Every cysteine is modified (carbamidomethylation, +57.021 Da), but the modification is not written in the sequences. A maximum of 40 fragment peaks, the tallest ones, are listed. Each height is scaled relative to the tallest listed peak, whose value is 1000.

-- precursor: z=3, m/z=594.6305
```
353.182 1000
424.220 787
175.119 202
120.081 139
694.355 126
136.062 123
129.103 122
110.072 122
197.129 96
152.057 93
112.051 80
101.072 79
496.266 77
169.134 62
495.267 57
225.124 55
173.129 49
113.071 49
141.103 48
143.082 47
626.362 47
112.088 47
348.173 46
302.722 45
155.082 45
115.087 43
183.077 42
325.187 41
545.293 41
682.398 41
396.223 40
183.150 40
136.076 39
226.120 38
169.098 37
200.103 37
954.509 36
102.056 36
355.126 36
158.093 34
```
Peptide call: EAGDSSLPAGSQAVIHSR
Confidence: weak, 60%
Runners-up: other, weak, 40%
Annotation: imm(Q) = 101.072; a1 = 102.056; imm(H) = 110.072; imm(R-17) = 112.088; y1-17 = 158.093; y1 = 175.119; b2-18 = 183.077; b4-18 = 355.126; y4-17 = 495.267; y6 = 682.398; y9 = 954.509

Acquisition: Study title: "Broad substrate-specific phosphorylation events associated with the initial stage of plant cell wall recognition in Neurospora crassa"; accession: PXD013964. Organism: Neurospora crassa. The protease here was trypsin. Instrument | Q Exactive.